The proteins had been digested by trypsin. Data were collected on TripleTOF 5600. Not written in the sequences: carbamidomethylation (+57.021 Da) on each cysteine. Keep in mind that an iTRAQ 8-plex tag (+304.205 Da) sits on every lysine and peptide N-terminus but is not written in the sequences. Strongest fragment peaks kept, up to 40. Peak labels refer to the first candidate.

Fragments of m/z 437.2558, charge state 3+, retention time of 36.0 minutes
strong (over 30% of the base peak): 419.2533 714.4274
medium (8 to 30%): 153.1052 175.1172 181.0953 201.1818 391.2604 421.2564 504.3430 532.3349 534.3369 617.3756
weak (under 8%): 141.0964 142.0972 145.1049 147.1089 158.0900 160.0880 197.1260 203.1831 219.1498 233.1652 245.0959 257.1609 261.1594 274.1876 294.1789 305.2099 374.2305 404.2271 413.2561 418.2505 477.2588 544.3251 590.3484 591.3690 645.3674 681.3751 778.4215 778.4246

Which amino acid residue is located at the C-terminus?
R = arginine.

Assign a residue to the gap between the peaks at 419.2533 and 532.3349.
Observed difference: 113.0816. Matching residue: leucine or isoleucine (L/I). Residue mass: 113.0841.

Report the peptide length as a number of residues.
Peptide length = 8 residues.

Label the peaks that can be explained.
175.1172 is y1; 274.1876 is y2; 421.2564 is y3; 534.3369 is y4; 681.3751 is y5; 778.4246 is y6; 419.2533 is b1; 532.3349 is b2; 158.0900 is y1-NH3; 257.1609 is y2-NH3; 404.2271 is y3-NH3; 617.3756 is y5-CH4SO; 714.4274 is y6-CH4SO; 391.2604 is a1; 504.3430 is a2; 233.1652 is int. LF-CO; 245.0959 is int. PM[Oxidation]; 261.1594 is int. LF; 305.2099 is whole tag

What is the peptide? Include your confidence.
NIPM[Oxidation]LFVR
Match confidence: 99%

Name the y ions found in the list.
y1, y2, y3, y4, y5 and y6.

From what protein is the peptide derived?
U6 snRNA-associated Sm-like protein LSm3 (Lsm3, P62311), residues 81 to 88.

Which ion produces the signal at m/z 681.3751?
You are looking at y5 at m/z 681.3751, which corresponds to the last 5 residues (MLFVR), charge 1+.

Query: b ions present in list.
b1 and b2.